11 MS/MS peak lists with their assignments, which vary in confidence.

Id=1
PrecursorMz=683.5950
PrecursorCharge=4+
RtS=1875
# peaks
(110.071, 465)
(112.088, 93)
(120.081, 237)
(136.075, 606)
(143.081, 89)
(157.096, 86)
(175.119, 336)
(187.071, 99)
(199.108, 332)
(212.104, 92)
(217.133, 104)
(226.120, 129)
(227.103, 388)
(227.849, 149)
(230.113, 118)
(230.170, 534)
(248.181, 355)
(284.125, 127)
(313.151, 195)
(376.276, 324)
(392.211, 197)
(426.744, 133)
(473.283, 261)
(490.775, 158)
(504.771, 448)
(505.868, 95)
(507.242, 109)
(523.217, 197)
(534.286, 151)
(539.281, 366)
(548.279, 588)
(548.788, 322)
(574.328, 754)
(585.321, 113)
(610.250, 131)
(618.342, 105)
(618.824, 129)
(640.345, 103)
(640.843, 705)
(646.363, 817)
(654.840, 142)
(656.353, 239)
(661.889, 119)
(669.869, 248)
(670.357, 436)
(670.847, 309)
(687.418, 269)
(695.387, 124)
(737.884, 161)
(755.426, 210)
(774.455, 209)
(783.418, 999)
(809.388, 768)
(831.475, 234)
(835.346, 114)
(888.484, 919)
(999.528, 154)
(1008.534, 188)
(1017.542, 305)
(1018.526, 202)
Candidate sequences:
1. (+229.16)-TSLDHPQSPFYDPEGGSITQVAR - 0.99
Calculated monoisotopic mass: 2730.3452 Da
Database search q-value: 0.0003
Protein's organism: Homo sapiens
Measured neutral mass: 2730.351 Da
Interpreted peaks: 110.071 immonium H, 112.088 immonium R-NH3, 120.081 immonium F, 136.075 immonium Y, 175.119 y1, 187.071 internal EG, 199.108 internal PE-CO, 212.104 internal TQ-H2O, 226.120 internal PQ, 227.103 internal PE, 230.113 internal TQ, 230.170 whole tag, 284.125 internal PEG, 313.151 internal PQS, 392.211 b5(2+), 473.283 y4, 504.771 b7(2+), 523.217 internal PFYD, 539.281 b8-H2O(2+), 548.279 b8(2+), 548.788 y11-H2O(2+), 574.328 y5, 646.363 b4, 670.357 b10(2+), 687.418 y6, 755.426 a5, 774.455 y7, 783.418 b5, 809.388 b12(2+), 831.475 y8, 888.484 y9, 999.528 y10-H2O, 1008.534 b7, 1017.542 y10

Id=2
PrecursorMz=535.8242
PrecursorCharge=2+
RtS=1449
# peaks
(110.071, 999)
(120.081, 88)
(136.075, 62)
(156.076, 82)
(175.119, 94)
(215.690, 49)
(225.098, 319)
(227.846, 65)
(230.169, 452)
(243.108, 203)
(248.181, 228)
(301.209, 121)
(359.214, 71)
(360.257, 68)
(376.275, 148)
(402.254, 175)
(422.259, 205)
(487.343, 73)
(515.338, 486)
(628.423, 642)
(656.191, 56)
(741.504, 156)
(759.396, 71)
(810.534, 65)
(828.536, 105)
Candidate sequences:
1. (+229.16)-ATILISHS - 0.99
Calculated monoisotopic mass: 1069.6334 Da
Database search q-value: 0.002
Protein's organism: Homo sapiens
Measured neutral mass: 1069.634 Da
Interpreted peaks: 110.071 immonium H, 225.098 y2-H2O, 230.169 whole tag, 243.108 y2, 301.209 b1, 402.254 b2, 487.343 a3, 515.338 b3, 628.423 b4, 741.504 b5, 810.534 b6-H2O, 828.536 b6

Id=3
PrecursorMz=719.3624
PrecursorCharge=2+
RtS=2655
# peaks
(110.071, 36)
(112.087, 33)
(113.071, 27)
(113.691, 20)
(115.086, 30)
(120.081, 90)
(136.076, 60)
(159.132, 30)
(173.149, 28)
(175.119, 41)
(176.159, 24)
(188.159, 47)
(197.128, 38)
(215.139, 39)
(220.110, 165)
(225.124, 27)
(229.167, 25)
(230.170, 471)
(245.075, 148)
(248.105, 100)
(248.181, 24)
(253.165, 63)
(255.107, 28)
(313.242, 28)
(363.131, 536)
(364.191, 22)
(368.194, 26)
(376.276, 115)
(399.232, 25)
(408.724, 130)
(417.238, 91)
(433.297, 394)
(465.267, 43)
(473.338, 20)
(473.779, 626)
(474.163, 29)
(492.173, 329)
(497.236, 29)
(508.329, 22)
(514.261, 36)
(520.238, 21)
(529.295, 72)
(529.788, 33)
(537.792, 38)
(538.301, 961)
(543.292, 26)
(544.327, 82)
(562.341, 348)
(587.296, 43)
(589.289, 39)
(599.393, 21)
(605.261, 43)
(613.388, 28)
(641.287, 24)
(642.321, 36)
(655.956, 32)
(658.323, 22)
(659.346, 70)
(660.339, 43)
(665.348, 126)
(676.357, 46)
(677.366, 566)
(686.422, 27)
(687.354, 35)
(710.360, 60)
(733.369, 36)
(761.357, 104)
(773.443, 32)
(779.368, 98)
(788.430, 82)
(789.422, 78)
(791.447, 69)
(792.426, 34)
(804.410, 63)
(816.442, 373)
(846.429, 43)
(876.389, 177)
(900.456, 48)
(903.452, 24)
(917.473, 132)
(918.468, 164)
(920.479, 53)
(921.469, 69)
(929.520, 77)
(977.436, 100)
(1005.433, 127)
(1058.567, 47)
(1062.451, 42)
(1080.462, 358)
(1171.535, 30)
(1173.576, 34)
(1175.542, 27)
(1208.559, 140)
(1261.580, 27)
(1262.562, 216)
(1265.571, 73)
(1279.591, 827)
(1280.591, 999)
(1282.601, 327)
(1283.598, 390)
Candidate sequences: none found
Measured neutral mass: 1436.710 Da

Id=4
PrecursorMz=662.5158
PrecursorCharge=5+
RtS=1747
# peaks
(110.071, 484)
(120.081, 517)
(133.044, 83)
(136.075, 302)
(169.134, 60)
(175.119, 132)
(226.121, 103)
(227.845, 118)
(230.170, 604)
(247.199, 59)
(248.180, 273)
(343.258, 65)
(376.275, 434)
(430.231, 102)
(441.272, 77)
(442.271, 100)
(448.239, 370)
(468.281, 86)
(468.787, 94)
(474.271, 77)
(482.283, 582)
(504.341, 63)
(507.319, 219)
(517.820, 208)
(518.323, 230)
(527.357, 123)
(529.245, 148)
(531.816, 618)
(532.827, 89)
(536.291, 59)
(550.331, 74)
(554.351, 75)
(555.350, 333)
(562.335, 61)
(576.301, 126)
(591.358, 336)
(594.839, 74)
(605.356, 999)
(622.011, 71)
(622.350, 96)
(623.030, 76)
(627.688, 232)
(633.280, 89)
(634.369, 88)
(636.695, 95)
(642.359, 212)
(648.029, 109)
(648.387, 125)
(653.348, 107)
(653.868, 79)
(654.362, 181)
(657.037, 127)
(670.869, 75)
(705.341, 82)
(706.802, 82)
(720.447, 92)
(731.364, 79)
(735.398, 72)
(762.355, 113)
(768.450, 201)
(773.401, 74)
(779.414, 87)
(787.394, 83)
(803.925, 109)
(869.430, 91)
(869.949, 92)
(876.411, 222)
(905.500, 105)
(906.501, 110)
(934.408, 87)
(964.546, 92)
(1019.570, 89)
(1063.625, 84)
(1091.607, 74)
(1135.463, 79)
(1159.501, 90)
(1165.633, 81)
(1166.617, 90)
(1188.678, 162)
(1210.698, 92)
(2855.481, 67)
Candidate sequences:
1. (+229.16)-W(+31.99)QEGNVFSC(+57.02)SVM(+15.99)HEALHNHYTQK(+229.16) - 0.90
Calculated monoisotopic mass: 3307.5545 Da
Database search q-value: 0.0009
Protein's organism: Homo sapiens
Measured neutral mass: 3307.543 Da
Interpreted peaks: 110.071 immonium H, 120.081 immonium F, 133.044 immonium C(cam), 136.075 immonium Y, 230.170 whole tag, 376.275 y1, 448.239 b1, 504.341 y2, 536.291 y11(3+), 576.301 b2, 670.869 y9(2+), 705.341 b3, 735.398 y10(2+), 762.355 b4, 768.450 y4, 803.925 y11(2+), 876.411 b5, 905.500 y5, 906.501 y5 13C, 1019.570 y6

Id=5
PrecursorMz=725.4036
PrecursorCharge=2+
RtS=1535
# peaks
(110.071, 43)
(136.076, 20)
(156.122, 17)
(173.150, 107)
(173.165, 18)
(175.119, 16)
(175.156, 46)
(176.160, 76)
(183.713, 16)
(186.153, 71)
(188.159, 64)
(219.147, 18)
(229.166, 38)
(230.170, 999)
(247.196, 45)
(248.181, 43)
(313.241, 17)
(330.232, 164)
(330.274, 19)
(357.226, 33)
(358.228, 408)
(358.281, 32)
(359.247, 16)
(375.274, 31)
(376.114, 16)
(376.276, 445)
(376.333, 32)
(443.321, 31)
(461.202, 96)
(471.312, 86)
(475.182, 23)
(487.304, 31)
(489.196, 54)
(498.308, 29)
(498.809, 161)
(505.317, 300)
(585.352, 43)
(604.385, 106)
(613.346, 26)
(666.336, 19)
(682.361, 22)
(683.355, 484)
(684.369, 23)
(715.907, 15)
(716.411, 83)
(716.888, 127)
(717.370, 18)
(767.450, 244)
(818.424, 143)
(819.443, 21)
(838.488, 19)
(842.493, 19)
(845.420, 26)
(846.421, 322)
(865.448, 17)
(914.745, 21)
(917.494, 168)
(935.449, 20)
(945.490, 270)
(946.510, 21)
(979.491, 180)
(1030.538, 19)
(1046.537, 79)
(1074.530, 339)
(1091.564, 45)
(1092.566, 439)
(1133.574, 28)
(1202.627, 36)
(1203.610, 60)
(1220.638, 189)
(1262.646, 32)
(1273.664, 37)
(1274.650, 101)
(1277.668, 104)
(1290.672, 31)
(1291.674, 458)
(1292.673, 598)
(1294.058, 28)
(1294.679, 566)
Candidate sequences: no reliable match
Measured neutral mass: 1448.793 Da

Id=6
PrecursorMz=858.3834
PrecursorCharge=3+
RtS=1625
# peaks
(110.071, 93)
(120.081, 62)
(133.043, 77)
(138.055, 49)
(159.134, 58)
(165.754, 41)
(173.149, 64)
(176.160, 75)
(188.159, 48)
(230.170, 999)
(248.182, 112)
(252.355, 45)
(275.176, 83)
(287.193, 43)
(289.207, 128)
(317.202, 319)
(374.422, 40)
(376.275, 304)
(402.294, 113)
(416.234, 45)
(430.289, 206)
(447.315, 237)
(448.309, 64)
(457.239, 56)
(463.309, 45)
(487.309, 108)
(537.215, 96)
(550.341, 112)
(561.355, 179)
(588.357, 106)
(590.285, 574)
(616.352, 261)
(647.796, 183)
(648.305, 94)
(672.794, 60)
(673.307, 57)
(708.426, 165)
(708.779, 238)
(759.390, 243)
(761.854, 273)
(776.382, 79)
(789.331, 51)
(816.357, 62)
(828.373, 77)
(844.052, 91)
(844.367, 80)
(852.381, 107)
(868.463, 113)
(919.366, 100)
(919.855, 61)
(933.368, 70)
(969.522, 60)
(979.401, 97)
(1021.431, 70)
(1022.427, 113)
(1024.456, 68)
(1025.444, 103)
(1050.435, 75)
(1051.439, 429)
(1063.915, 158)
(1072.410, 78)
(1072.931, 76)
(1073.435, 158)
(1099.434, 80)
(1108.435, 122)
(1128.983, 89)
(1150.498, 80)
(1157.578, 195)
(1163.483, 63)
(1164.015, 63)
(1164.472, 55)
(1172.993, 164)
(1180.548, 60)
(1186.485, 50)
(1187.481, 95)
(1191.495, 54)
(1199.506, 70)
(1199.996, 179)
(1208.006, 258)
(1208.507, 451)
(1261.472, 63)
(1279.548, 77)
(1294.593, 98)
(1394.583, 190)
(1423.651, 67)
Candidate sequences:
1. (+229.16)-SLGEC(+57.02)C(+57.02)DVEDSTTC(+57.02)FNAK(+229.16) with a sodium ion in place of a proton (+21.982 Da) (unlocalised) - 0.90
Protein's organism: Homo sapiens
Measured neutral mass: 2572.128 Da
Interpreted peaks: 120.081 immonium F, 133.043 immonium C(cam), 230.170 whole tag, 289.207 a1, 317.202 b1, 376.275 y1, 402.294 a2, 430.289 b2, 447.315 y2, 487.309 b3, 561.355 y3, 588.357 a4, 616.352 b4, 647.796 y9(2+), 708.426 y4, 761.854 y11(2+), 776.382 b5, 852.381 precursor-H2O(3+), 868.463 y5, 979.401 y14(2+), 1051.439 b7, 1063.915 y16-NH3(2+), 1128.983 y17(2+), 1150.498 b8, 1157.578 y8, 1279.548 b9, 1294.593 y9, 1423.651 y10

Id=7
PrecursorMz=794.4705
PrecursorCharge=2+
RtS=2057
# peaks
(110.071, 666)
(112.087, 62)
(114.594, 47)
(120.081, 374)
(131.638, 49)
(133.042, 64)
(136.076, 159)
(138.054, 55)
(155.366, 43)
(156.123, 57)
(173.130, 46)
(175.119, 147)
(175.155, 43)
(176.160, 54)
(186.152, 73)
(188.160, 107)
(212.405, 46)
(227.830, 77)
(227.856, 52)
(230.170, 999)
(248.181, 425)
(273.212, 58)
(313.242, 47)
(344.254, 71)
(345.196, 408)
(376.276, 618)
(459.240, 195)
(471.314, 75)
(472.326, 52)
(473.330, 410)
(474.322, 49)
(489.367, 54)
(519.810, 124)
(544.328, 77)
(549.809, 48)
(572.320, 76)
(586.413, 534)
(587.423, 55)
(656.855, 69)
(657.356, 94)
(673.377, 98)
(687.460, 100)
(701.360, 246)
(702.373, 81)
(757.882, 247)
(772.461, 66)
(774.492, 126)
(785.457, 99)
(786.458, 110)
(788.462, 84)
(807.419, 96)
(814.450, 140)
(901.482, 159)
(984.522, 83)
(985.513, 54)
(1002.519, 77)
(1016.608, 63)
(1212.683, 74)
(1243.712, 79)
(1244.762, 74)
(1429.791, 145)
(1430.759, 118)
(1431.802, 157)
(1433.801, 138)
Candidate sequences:
1. (+229.16)-N(+0.98)NLELSTPLK(+229.16) - 0.98
Calculated monoisotopic mass: 1586.9285 Da
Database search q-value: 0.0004
Protein's organism: Homo sapiens
Measured neutral mass: 1586.926 Da
Interpreted peaks: 230.170 whole tag, 345.196 b1, 376.276 y1, 459.240 b2, 472.326 y2-NH3, 489.367 y2, 544.328 a3, 572.320 b3, 586.413 y3, 687.460 y4, 701.360 b4, 774.492 y5, 785.457 precursor-H2O(2+), 786.458 a5, 814.450 b5, 901.482 b6, 984.522 b7-H2O, 985.513 b7-NH3, 1002.519 b7, 1016.608 y7, 1212.683 b9

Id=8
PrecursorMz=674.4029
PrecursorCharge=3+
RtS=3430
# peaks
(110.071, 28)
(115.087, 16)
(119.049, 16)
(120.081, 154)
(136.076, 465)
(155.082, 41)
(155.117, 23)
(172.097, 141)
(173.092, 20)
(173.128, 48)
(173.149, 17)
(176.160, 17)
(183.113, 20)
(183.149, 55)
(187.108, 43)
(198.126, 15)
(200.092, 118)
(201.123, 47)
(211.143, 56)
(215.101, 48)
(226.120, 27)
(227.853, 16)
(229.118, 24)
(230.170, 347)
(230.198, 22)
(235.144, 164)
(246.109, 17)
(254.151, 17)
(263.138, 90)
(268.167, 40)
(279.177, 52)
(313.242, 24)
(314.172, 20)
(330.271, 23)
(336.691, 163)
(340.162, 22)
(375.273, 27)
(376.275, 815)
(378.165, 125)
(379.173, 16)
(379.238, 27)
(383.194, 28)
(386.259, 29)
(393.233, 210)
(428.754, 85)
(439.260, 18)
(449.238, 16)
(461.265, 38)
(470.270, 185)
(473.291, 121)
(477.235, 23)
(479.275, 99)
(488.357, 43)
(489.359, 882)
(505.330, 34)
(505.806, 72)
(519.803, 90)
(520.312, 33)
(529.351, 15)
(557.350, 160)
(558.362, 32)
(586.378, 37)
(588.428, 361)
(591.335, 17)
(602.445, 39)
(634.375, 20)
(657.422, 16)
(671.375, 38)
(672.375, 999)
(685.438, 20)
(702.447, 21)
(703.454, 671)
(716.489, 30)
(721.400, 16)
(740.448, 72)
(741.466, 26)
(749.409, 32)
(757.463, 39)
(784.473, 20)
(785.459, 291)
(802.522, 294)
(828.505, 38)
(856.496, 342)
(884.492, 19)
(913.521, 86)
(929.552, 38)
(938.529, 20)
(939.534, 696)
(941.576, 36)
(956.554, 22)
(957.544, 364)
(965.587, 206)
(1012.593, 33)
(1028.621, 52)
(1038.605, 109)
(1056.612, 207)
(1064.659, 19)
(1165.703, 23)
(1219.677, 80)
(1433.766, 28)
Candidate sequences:
1. (+229.16)-VK(+100.02)DLATVYVDVLK(+229.16) - 0.90
Calculated monoisotopic mass: 2020.1862 Da
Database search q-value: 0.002
Protein's organism: Homo sapiens
Measured neutral mass: 2020.187 Da
Interpreted peaks: 136.076 immonium Y, 155.082 internal AT-H2O, 173.092 internal AT, 173.128 internal TV-CO, 183.113 internal TV-H2O, 187.108 internal VD-CO, 201.123 internal TV, 215.101 internal VD, 229.118 internal DL, 230.170 whole tag, 235.144 internal VY-CO, 263.138 internal VY, 279.177 b2(2+), 314.172 internal VDV, 336.691 b3(2+), 376.275 y1, 378.165 internal YVD, 393.233 b4(2+), 428.754 b5(2+), 470.270 b6-H2O(2+), 477.235 internal VYVD, 479.275 b6(2+), 489.359 y2, 519.803 b7-H2O(2+), 529.351 a2, 557.350 b2, 588.428 y3, 672.375 b3, 685.438 y4-H2O, 703.454 y4, 757.463 a4, 785.459 b4, 802.522 y5, 828.505 a5, 856.496 b5, 929.552 a6, 939.534 b6-H2O, 957.544 b6, 965.587 y6, 1028.621 a7, 1038.605 b7-H2O, 1056.612 b7, 1064.659 y7, 1165.703 y8, 1219.677 b8, 1433.766 b10

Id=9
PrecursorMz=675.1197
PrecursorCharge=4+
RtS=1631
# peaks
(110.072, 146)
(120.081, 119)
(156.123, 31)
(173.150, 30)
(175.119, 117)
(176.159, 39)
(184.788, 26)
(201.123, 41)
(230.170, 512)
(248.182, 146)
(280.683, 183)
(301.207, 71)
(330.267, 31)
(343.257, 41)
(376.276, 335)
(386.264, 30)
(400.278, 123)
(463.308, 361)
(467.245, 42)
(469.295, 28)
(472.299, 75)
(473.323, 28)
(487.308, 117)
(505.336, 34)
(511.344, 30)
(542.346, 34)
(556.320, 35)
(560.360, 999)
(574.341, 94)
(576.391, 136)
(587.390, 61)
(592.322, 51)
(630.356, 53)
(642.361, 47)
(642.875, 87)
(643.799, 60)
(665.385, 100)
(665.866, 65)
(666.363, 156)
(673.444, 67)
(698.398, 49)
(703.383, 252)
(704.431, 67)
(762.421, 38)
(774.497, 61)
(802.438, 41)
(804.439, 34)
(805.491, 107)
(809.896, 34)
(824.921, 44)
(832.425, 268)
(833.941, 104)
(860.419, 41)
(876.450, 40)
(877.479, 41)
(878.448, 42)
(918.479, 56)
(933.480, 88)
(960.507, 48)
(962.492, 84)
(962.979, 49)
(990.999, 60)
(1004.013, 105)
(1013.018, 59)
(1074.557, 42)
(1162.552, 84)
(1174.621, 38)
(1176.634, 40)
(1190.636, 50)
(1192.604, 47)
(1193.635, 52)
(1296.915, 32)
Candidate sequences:
1. (+229.16)-AVSSEETNDFK(+229.16)QETLPSK(+229.16) - 0.99
Calculated monoisotopic mass: 2696.4477 Da
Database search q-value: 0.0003
Protein's organism: Homo sapiens
Measured neutral mass: 2696.450 Da
Interpreted peaks: 120.081 immonium F, 230.170 whole tag, 280.683 y3(2+), 301.207 b1, 376.276 y1, 400.278 b2, 463.308 y2, 469.295 b3-H2O, 487.308 b3, 505.336 internal FK(+229.16), 542.346 y3-H2O, 560.360 y3, 574.341 b4, 673.444 y4, 703.383 b5, 774.497 y5, 824.921 b11-H2O(2+), 832.425 b6, 833.941 b11(2+), 933.480 b7, 962.492 b13(2+), 1004.013 b14-H2O(2+), 1013.018 b14(2+), 1162.552 b9, 1190.636 y17-NH3(2+)

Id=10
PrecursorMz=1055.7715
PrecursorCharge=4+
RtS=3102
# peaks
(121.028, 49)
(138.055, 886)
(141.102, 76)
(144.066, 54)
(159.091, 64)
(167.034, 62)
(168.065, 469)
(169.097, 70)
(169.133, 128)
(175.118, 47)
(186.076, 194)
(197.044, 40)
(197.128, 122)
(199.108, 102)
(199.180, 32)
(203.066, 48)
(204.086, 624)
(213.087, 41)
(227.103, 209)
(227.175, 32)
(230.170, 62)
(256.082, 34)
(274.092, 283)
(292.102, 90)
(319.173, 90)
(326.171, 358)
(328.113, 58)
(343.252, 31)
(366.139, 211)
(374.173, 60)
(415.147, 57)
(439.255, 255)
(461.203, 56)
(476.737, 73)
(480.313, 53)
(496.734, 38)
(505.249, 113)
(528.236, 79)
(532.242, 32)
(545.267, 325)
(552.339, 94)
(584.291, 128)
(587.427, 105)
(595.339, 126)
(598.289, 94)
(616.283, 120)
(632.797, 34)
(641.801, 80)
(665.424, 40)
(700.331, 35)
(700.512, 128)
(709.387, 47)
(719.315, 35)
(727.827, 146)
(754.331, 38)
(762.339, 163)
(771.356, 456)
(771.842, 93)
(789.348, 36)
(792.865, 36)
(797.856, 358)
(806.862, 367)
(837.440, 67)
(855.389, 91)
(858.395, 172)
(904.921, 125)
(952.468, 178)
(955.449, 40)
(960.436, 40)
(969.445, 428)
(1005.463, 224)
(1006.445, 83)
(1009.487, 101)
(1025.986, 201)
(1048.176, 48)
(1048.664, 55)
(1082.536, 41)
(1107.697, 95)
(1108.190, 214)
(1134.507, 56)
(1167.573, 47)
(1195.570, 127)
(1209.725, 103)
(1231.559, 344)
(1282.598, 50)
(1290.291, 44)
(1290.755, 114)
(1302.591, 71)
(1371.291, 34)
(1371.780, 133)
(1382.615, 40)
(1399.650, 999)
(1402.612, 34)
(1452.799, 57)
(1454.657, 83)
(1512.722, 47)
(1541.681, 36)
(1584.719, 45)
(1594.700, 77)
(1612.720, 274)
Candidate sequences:
1. (+229.16)-LHDNQNGWSGDSAPVELILSDETLPAPEFSPEPESGR - 0.90
Calculated monoisotopic mass: 4219.0185 Da
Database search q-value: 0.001
Protein's organism: Homo sapiens
Measured neutral mass: 4219.057 Da
Interpreted peaks: 159.091 immonium W, 175.118 y1, 230.170 whole tag, 319.173 y3, 326.171 internal PVE, 343.252 b1, 374.173 internal PEF, 439.255 internal PVEL, 461.203 internal PEFS, 480.313 b2, 528.236 y5-NH3, 545.267 y5, 552.339 internal PVELI, 595.339 b3, 616.283 y11(2+), 632.797 b9-NH3(2+), 665.424 internal PVELIL, 700.331 y13(2+), 709.387 b4, 754.331 y7-NH3, 762.339 b12-NH3(2+), 771.356 y7, 797.856 b13-NH3(2+), 837.440 b5, 858.395 y8, 960.436 b16-NH3(2+), 1005.463 y9, 1134.507 y10, 1231.559 y11, 1302.591 y12, 1382.615 y13-NH3, 1399.650 y13, 1512.722 y14, 1594.700 b13-NH3

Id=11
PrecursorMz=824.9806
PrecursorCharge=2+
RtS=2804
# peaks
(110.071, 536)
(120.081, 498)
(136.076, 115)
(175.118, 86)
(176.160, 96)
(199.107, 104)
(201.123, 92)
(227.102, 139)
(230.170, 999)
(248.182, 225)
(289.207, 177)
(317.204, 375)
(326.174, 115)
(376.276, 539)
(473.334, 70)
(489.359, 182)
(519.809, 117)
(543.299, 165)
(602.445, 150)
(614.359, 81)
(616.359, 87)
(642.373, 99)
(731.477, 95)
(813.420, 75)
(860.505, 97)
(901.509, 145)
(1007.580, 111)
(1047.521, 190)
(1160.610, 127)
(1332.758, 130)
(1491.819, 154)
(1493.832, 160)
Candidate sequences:
1. (+229.16)-SPEVFEELIK(+229.16) - 0.99
Calculated monoisotopic mass: 1647.9489 Da
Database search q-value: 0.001
Protein's organism: Homo sapiens
Measured neutral mass: 1647.947 Da
Interpreted peaks: 120.081 immonium F, 199.107 internal PE-CO, 227.102 internal PE, 230.170 whole tag, 289.207 a1, 317.204 b1, 326.174 internal PEV, 376.276 y1, 489.359 y2, 543.299 b3, 602.445 y3, 642.373 b4, 731.477 y4, 1007.580 y6, 1047.521 b7, 1160.610 b8, 1332.758 y9

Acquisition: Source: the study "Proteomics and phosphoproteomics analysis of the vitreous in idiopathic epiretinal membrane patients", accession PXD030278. The sample under study is from Homo sapiens. Recorded for this sample: material: vitreous humor. The protein sample was treated with trypsin for digestion. Spectra were recorded on Orbitrap Exploris 480 using HCD fragmentation.